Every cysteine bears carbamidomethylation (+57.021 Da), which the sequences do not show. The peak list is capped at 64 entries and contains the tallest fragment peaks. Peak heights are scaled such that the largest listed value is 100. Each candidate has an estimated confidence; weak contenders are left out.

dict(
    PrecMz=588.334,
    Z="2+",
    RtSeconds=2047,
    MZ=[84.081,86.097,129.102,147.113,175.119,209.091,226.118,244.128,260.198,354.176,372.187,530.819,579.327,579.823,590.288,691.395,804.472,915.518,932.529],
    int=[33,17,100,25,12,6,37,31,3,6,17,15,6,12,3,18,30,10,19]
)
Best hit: DKQLTSDKLK
Probability: 99%
Modified residues: none | Matched intensity: 95% | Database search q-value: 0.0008 | From protein: MotA/TolQ/ExbB proton channel family protein (PP_1898, Q88LN1) | Organism: Pseudomonas putida | Stretches of unproven order: T5-K8
Assignments: 84.081: immonium K-17; 86.097: immonium L/I; 129.102: y1-18; 147.113: y1; 226.118: b2-18; 244.128: b2; 260.198: y2; 354.176: b3-18; 372.187: b3; 530.819: y9^2; 579.327: precursor-18^2; 579.823: precursor-17^2; 691.395: y6; 804.472: y7; 915.518: y8-17; 932.529: y8

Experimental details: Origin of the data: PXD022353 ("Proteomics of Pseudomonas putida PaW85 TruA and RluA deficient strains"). Species: Pseudomonas putida KT2440. Recorded for this sample: strain: PaW85 (KT2440 isogenic); material: whole cells; genotype: rluA deletion; medium: M9 glucose + casamino acids; time: mid-log phase. The digest was prepared with trypsin. Which instrument? LTQ Orbitrap XL.